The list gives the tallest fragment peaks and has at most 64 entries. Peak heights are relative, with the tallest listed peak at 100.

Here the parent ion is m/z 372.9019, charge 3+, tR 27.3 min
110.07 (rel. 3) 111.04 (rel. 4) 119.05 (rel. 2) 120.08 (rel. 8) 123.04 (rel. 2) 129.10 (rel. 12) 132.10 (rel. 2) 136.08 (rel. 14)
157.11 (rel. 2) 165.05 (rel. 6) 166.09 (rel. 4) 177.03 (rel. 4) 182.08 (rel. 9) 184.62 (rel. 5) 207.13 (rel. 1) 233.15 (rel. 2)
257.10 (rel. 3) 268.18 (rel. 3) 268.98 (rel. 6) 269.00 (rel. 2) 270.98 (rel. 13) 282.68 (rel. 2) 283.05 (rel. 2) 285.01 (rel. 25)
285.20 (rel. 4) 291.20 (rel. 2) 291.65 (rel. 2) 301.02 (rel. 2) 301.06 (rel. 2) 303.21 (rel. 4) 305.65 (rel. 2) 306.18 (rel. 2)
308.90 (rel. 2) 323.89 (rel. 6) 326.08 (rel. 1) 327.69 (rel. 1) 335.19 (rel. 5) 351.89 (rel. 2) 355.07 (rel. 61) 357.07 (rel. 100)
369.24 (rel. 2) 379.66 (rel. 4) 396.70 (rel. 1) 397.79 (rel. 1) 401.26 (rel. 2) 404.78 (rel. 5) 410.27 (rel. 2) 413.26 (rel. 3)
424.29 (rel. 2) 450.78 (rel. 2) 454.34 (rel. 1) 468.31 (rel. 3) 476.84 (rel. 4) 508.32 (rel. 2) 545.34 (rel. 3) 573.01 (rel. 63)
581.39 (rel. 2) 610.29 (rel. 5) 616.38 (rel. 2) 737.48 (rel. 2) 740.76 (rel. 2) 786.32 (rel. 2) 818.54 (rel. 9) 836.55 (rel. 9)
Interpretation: RKQPVKVVY
Match confidence: 0.90
Error: +2.1 ppm; Protein: Multidrug resistance-associated protein 1 (ABCC1, P33527); Organism: Homo sapiens; Precursor neutral mass: 1115.684 Da
Labelled peaks: 136.08 [imm(Y)], 182.08 [y1+], 207.13 [b3++], 268.18 [b2-NH3+], 285.20 [b2+], 369.24 [b6++], 413.26 [b3+], 468.31 [b8++], 508.32 [y4+], 737.48 [b6+], 818.54 [b7-H2O+], 836.55 [b7+]

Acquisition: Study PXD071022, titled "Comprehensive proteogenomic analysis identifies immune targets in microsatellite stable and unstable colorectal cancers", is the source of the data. This one is from Homo sapiens. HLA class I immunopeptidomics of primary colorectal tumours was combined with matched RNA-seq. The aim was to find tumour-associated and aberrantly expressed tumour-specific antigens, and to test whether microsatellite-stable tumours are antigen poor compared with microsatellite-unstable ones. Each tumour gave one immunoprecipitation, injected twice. Experimental condition: material: primary tumor tissue (colon); clinical group: colorectal adenocarcinoma; extract: HLA class I peptides (W6/32 immunoprecipitation). No enzymatic digestion preceded the measurement of these peptides. Instrument: Orbitrap Ascend.